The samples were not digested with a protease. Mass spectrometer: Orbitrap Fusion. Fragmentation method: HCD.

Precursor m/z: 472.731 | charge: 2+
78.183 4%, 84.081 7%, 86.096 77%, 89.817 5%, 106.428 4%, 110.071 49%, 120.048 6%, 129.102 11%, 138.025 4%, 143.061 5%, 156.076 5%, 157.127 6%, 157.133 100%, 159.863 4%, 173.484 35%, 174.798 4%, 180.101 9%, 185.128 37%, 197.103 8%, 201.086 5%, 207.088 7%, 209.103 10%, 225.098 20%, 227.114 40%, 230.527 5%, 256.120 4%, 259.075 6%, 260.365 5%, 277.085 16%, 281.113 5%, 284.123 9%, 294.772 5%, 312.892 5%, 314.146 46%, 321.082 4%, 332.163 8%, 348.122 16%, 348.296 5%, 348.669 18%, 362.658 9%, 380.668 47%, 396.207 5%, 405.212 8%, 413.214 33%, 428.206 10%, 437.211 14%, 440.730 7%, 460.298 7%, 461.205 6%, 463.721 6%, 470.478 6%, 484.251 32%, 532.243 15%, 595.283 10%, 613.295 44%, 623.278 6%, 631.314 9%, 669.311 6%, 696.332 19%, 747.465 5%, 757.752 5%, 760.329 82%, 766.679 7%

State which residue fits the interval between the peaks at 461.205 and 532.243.
A gap of 71.038 fits alanine (A), residue mass 71.037.

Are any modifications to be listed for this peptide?
Yes, the following: oxidation on M3.

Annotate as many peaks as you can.
y2 (227.114), y3 (314.146), y4 (413.214), y5 (484.251), y6 (613.295), y7 (760.329), y7++ (380.668), y8++ (437.211), b2 (185.128), b3 (332.163), b4 (461.205), b5 (532.243), b6 (631.314), b8++ (428.206), y2-H2O (209.103), y6-H2O (595.283), y7-CH4SO (696.332), y7-CH4SO++ (348.669), y8-CH4SO++ (405.212), a2 (157.133), precursor-CH4SO++ (440.730), precursor-H2O++ (463.721), internal-SH-CO (197.103), internal-EA (201.086), internal-SH-H2O (207.088), internal-SH (225.098), internal-M[+15.9949]E-H2O (259.075), internal-M[+15.9949]E (277.085), internal-M[+15.9949]EA (348.122), Imm-L/I (86.096), Imm-H (110.071)

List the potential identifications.
ALM[+15.9949]EAVSHA
Conf.: 99%

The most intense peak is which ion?
Ion a2 is the peak at m/z 157.133: the first 2 residues (AL), charge 1+, minus CO.